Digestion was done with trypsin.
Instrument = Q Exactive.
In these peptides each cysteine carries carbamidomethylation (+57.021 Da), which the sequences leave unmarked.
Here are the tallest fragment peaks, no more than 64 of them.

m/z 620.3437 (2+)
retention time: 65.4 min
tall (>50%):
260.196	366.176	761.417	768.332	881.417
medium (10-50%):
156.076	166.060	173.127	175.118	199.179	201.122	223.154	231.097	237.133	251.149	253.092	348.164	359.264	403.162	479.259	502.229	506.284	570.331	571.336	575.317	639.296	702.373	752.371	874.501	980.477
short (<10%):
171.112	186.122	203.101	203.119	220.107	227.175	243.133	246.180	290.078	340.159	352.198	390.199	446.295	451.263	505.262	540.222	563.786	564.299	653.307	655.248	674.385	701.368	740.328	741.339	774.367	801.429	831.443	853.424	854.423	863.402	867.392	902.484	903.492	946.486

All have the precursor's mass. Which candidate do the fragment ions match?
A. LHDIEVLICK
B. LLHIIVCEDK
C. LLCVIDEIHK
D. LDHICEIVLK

Chosen: D (LDHICEIVLK). b and y ions matched to peaks: 5 for A, 1 for B, 1 for C and 11 for D.

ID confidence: secure, 99%
Annotated peaks: 201.12 a2; 223.15 int. HI-CO; 243.13 int. EI; 251.15 int. HI; 253.09 int. DH; 260.20 y2; 290.08 int. CE; 348.16 b3-H2O; 359.26 y3; 366.18 b3; 403.16 int. ICE; 451.26 a4; 479.26 b4; 502.23 int. CEIV; 506.28 y8(2+); 540.22 int. HICE; 639.30 b5; 761.42 y6; 768.33 b6; 853.42 a7; 863.40 b7-H2O; 874.50 y7; 881.42 b7; 980.48 b8